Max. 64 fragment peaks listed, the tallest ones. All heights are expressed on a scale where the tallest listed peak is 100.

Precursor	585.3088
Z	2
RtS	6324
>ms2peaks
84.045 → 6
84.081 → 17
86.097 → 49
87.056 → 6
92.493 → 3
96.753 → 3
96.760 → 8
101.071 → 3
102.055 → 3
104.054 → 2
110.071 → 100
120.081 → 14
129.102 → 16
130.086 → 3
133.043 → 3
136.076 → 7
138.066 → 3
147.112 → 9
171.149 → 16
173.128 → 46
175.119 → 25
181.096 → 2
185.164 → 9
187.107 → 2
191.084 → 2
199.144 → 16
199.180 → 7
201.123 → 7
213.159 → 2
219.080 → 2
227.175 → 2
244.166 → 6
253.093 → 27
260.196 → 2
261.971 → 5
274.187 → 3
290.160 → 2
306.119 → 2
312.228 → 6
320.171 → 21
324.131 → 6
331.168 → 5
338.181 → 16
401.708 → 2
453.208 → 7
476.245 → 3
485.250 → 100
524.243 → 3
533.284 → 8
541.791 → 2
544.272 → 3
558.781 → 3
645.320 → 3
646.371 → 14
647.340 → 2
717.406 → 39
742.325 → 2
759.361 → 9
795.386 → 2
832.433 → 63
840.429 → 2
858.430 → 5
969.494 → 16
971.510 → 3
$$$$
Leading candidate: SIHDALC[Carbamidomethyl]VVR (confidence 99%)
Modifications: carbamidomethylation on C7
Chemical formula: C49H84N16O15S
Monoisotopic mass: 1168.6023 Da
Mass error: +0.7 ppm
Cleavages seen: 8 of 9
Source protein: T-complex protein 1 subunit alpha (TRIADDRAFT_63350, B3S2A0)
Residues: 394-403
Precursor neutral mass: 1168.603 Da
Labelled peaks: 86.097 [Imm-L/I], 110.071 [Imm-H], 133.043 [Imm-C(cam)], 171.149 [int(VV-CO)], 173.128 [a2], 175.119 [y1], 199.144 [int(VV)], 201.123 [b2], 253.093 [int(HD)], 274.187 [y2], 320.171 [b3-H2O], 324.131 [int(HDA)], 338.181 [b3], 453.208 [b4], 476.245 [y8-H2O++], 485.250 [y8++], 524.243 [b5], 533.284 [y4], 541.791 [y9++], 646.371 [y5], 717.406 [y6], 832.433 [y7], 969.494 [y8]

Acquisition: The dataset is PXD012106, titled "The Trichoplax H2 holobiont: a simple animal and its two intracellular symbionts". Sample source (organism): Trichoplax sp. H2. Sample details: material: whole animals. Proteins were cut into peptides with trypsin. Note that the data were acquired on Q Exactive with HCD fragmentation.